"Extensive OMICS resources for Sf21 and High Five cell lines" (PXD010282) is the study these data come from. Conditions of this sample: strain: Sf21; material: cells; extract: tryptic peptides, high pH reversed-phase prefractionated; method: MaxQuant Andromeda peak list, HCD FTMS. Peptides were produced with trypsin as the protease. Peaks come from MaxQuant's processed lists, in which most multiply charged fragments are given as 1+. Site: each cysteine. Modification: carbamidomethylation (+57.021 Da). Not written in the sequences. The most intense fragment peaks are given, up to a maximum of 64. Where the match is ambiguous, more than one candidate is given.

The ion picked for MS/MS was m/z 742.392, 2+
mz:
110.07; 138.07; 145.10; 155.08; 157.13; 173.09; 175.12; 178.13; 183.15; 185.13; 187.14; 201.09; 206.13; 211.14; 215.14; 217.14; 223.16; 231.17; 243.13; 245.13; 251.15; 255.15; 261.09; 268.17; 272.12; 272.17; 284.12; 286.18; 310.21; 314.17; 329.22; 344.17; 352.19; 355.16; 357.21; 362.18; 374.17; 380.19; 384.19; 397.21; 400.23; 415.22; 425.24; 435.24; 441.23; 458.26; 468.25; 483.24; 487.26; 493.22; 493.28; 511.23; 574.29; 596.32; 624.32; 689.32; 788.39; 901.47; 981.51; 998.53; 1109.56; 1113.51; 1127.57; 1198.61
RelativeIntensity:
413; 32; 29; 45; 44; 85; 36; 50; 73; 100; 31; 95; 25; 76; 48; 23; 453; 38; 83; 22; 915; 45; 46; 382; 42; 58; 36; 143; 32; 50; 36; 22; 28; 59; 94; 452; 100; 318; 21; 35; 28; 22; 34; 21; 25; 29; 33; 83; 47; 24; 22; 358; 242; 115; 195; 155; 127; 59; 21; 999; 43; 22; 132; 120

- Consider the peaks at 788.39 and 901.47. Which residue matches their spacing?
  Gap 113.08: leucine or isoleucine (L/I), residue mass 113.08.

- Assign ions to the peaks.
  175.12 y1
272.17 y2
400.23 y4
487.26 y5
574.29 y6
689.32 y7
788.39 y8
901.47 y9
998.53 y10
1127.57 y11
1198.61 y12
173.09 b2
286.18 b3
357.21 b4
255.15 y2-NH3
981.51 y10-NH3
1109.56 y11-H2O
155.08 b2-H2O
268.17 b3-H2O
468.25 b5-H2O
145.10 a2
329.22 a4
310.21 internal PLV
314.17 internal LAE
415.22 internal TLAE
425.24 internal PLVD

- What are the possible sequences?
  ATLAEPLVDSSGAPR (99%)

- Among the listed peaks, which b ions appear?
  b2, b3 and b4.